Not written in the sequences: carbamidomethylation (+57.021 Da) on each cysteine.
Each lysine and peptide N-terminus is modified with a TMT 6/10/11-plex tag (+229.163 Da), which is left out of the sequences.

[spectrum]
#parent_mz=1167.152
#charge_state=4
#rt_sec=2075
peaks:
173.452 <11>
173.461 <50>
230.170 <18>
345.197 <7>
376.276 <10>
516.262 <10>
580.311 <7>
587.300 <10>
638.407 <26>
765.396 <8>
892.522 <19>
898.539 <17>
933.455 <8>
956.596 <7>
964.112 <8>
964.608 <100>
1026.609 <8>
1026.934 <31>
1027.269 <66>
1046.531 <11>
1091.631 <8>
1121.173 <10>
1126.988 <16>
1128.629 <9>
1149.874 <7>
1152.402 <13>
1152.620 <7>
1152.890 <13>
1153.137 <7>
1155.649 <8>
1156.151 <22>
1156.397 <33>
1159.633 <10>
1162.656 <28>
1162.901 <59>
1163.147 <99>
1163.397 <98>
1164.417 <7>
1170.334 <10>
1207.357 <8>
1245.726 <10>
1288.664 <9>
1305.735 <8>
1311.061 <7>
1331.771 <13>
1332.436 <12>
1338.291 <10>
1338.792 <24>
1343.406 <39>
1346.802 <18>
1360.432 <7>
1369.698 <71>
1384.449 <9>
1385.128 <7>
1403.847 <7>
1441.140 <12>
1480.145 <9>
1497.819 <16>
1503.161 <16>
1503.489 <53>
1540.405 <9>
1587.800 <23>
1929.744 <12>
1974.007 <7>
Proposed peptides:
#1 DGNASGTTLLEALDCILPPTRPTDKPLRLPLQDVYK	probable, 90%
Modifications: only the fixed ones
Molecular formula: C199[13C]12H349N50[15N]3O62S
Theoretical neutral mass: 4664.5820 Da
Share of listed intensity explained: 63%
Backbone bonds with an ion: 13 of 35
Precursor neutral mass: 4664.579 Da
Order not fixed by the main ion series: G2-N3, S5-T8, L10-E11, A12-D14, C15-L17, P18-R21, P22-D24, K25-L29, P30-D33, V34-Y35
Peak labels:
376.276 y1
638.407 y3
1091.631 y7
964.608 y12++
1121.173 y15++
1346.802 y19++
1026.934 y22+++
1207.357 y27+++
1360.432 y32+++
1441.140 y35+++
345.197 b1
516.262 b3
587.300 b4
933.455 b8
1046.531 b9
1288.664 b11
1587.800 b14
1974.007 b17
1369.698 b24++
1343.406 b33+++
1338.291 y19-NH3++
1162.656 prec-H2O++++
1162.901 prec-NH3++++
230.170 whole tag
1027.269 y22+++ isotope
1163.147 prec-NH3++++ isotope
1163.397 prec-NH3++++ 2nd isotope
1338.792 y19-NH3++ isotope

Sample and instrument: Sample: Homo sapiens. Recorded for this sample: material: sperm from semen; clinical group: normal. Protease used: trypsin. The spectra come from Orbitrap Fusion, and fragmentation was by HCD.